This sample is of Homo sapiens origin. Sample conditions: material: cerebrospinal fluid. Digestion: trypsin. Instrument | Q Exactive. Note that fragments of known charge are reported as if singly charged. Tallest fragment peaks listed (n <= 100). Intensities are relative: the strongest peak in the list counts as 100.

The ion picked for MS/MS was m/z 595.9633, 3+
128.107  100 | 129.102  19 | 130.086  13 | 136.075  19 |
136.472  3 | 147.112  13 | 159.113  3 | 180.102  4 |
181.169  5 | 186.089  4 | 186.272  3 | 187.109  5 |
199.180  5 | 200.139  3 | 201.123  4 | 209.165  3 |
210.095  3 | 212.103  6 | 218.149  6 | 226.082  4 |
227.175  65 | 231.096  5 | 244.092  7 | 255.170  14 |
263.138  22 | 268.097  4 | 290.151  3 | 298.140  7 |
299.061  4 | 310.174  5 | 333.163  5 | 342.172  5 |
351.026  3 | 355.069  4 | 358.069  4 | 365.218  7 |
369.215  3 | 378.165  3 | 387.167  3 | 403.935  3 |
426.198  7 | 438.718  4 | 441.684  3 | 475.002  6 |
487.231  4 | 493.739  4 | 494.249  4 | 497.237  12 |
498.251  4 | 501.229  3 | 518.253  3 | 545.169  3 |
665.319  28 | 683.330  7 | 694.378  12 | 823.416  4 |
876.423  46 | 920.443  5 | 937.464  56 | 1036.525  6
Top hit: APEAQVSVQPNFQQDK - 90%
Modifications: none | Theoretical neutral mass: 1784.8693 Da | Bond coverage: 7 of 15 | Source protein: Prostaglandin-H2 D-isomerase (PTGDS, P41222) | Position in protein: 23-38 | Taxon: Homo sapiens | Specificity: one end was not made by the enzyme
Ion assignments:
ion	m/z
y1-H2O	129.102
y1-NH3	130.086
y1	147.112
b3	298.140
y5^2	333.163
int PEAQ	426.198
y7^2	438.718
int QPNF	487.231
y8-H2O^2	493.739
b5	497.237
y4-NH3	501.229
y4	518.253
y5	665.319
b7	683.330
y7	876.423